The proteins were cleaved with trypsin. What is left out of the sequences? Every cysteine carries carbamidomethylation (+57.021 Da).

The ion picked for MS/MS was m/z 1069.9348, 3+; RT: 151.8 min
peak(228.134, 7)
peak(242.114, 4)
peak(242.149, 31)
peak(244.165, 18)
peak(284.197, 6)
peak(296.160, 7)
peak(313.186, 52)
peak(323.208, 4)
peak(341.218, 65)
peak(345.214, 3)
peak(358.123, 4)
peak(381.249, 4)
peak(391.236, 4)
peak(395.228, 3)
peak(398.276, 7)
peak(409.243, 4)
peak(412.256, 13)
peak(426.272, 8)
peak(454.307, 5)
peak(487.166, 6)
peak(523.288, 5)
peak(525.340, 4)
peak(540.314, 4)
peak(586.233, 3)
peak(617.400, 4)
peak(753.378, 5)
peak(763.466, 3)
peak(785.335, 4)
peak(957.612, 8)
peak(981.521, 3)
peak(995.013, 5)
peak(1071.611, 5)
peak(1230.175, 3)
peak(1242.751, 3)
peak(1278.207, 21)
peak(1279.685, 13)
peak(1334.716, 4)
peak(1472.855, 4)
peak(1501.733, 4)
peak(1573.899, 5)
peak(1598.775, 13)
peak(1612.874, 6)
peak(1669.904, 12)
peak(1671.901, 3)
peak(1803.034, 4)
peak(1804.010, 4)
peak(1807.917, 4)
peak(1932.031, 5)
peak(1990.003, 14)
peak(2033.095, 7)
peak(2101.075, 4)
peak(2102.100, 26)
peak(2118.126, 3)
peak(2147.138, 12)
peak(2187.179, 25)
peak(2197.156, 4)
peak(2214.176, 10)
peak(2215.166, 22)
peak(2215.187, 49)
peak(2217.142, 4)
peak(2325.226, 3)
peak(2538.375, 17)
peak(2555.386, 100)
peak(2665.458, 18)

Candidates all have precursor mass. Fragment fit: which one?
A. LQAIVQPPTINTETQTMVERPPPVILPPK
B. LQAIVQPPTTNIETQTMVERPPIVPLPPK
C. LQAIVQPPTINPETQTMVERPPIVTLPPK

Answer: A
b and y ions that find a matching peak: 18 for A, 16 for B and 11 for C.

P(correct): 0.99
Fragment matches: 244.165 is y2, 341.218 is y3, 454.307 is y4, 284.197 is y5++, 957.612 is y9, 1242.751 is y11, 1472.855 is y13, 1573.899 is y14, 1803.034 is y16, 1932.031 is y17, 2033.095 is y18, 2147.138 is y19, 2555.386 is y23, 1278.207 is y23++, 242.149 is b2, 313.186 is b3, 426.272 is b4, 525.340 is b5, 323.208 is y3-H2O, 2538.375 is y23-NH3, 2665.458 is y24-H2O, 296.160 is b3-NH3, 409.243 is b4-NH3, 398.276 is a4, 228.134 is internal-VQ, 391.236 is internal-PPPV, 412.256 is internal-QAIV, 523.288 is internal-PPTIN, 617.400 is internal-PPPVIL